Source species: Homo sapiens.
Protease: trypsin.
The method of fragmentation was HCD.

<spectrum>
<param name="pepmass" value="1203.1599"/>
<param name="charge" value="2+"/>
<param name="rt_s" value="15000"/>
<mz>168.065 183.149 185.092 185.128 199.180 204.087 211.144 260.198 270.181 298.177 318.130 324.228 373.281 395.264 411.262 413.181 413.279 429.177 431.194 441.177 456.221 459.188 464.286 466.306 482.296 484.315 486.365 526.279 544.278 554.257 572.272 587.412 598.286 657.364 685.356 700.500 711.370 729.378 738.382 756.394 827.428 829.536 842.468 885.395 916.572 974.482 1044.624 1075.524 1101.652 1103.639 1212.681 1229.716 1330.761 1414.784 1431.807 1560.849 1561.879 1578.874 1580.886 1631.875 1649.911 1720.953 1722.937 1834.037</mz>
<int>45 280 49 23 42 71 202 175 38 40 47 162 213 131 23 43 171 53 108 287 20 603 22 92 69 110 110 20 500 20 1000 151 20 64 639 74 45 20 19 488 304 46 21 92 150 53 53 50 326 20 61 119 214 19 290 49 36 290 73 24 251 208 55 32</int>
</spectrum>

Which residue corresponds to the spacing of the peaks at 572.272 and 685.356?
A difference of 113.084 is observed; it matches leucine or isoleucine (L/I), residue mass 113.084.

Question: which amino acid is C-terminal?
Lysine, i.e. K.

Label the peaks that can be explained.
b5+ = 572.272, b6+ = 685.356, b4+ = 459.188, a5+ = 544.278, b7+ = 756.394, y10+ = 1101.652, b8+ = 827.428, y13+ = 1431.807, y14+ = 1578.874, b4-H2O+ = 441.177, int. PL-CO = 183.149, y15+ = 1649.911, y12+ = 1330.761, y3+ = 373.281, y16+ = 1720.953, int. PL = 211.144, y2+ = 260.198, int. PLL = 324.228, y5+ = 587.412, y8+ = 916.572, int. PLLA = 395.264, y11+ = 1229.716, y4+ = 486.365, a4+ = 431.194, int. PLLAA = 466.306, y6+ = 700.500, y12-NH3++ = 657.364, y11-NH3+ = 1212.681, y9+ = 1044.624, int. SP = 185.092, y7+ = 829.536, int. SPL = 298.177, y17+ = 1834.037, int. SPLL = 411.262, int. LA = 185.128, b5-H2O+ = 554.257, b7-H2O+ = 738.382, y13-NH3+ = 1414.784

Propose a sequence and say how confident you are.
1. [Gln->pyro-Glu]-QYSPLLAAFTTQGQSELTLLLK (99%)

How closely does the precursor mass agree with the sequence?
+6.8 ppm, based on a calculated m/z of 1203.1518.

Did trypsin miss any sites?
None.

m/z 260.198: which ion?
The identity of the m/z 260.198 peak is y2+: the last 2 residues (LK), charge 1+.

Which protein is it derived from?
eIF5-mimic protein 2 (BZW1, Q7L1Q6), residues 323 to 344.